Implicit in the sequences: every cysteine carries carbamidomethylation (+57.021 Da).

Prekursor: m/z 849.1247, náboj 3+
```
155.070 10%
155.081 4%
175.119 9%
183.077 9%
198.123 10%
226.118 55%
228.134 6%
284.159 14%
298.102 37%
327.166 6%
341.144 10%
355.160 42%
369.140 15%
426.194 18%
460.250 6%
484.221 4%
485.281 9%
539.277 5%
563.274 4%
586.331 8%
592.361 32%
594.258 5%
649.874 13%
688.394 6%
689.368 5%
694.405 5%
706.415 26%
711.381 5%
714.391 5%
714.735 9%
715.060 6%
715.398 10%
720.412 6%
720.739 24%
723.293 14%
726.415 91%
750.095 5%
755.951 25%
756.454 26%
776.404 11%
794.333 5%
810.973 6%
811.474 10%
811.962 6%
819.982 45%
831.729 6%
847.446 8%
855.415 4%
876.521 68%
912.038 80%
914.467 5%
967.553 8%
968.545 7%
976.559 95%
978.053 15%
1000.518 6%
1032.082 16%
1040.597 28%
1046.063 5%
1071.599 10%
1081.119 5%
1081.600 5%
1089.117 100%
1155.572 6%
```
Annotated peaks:
ion	m/z
y1+	175.119
y4+	460.250
y10++	592.361
y11++	649.874
y12++	706.415
y13++	755.951
y14++	819.982
y15++	876.521
y16++	912.038
y17++	976.559
y18++	1040.597
y19++	1089.117
y20+++	750.095
b2+	183.077
b3+	298.102
b4+	369.140
b7+	723.293
b8+	794.333
y14-H2O++	810.973
y14-NH3++	811.474
y17-H2O++	967.553
y18-NH3++	1032.082
a2+	155.081
a4+	341.144
internal PQ-CO	198.123
internal PQ	226.118
internal QV	228.134
internal PQE	355.160
internal APQE	426.194
y13++ isotope	756.454
Candidate peptides:
- (-17.03)-QADAPQEALQVLDIVLRELPTSR, probability 99%
Mods: cyclisation to pyroglutamate on the N-terminus
Elemental formula: C111H185N31O37
Precursor error: -1.0 ppm
Backbone bonds with an ion: 14 of 22
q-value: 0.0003
Observed mass: 2544.352 Da
Stretches of unproven order: Q1-A2, I14-L19, P20-S22

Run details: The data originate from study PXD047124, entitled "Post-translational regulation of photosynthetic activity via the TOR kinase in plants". The sample is from Nicotiana benthamiana. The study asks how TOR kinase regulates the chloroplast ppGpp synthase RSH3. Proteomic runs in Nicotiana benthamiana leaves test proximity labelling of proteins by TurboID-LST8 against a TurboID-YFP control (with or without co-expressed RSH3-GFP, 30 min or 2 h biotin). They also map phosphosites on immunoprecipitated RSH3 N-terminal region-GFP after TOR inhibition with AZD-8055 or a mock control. Sample details: material: leaf; treatment: vehicle (DMSO). The protease used was trypsin. The instrument was Q Exactive, and the fragmentation method was HCD.